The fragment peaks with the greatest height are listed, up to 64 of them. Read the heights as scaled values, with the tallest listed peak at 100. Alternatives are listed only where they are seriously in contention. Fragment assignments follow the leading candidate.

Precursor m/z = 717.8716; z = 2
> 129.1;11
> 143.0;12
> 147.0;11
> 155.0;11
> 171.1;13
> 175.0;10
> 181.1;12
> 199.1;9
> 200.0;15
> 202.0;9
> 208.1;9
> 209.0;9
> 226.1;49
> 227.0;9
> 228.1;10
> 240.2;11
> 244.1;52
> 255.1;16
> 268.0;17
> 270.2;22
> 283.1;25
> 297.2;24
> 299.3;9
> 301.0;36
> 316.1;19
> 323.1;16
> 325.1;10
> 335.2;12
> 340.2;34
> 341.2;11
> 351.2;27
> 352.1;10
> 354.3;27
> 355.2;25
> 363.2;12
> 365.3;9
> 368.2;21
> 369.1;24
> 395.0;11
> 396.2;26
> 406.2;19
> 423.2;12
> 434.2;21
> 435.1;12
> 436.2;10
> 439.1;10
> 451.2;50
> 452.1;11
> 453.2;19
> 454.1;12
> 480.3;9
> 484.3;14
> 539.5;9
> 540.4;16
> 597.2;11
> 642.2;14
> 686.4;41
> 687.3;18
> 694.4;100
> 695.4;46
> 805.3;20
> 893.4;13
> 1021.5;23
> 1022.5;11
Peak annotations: y1 = 147.0, y2 = 244.1, y5 = 540.4, y6 = 597.2, y7 = 694.4, y9 = 893.4, y11 = 1021.5, b3 = 301.0, y1-H2O = 129.1, y8-NH3 = 805.3, b3-H2O = 283.1, b4-H2O = 396.2, b5-H2O = 453.2, b2-H2O or y2-H2O = 226.1, y7 isotope = 695.4, y11 isotope = 1022.5
Proposed peptide: ENGLGAAQPGPAQPK - high
Monoisotopic mass: 1433.7263 Da
Explained intensity: 38%
Bonds covered: 8 of 14
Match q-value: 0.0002
Residues the ladder does not order: E1-G3, G5-A6, A7-Q8, P11-Q13

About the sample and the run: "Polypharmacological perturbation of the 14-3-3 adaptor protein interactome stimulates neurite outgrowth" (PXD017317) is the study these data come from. The sample is from Rattus norvegicus. Sample details: material: cortical neuron lysate; time: 7 days in vitro; extract: GST-14-3-3 epsilon pull-down. Enzymatic digestion was performed using trypsin. The peptides were measured on Orbitrap Fusion. Fragment m/z values are accurate only to about 0.5.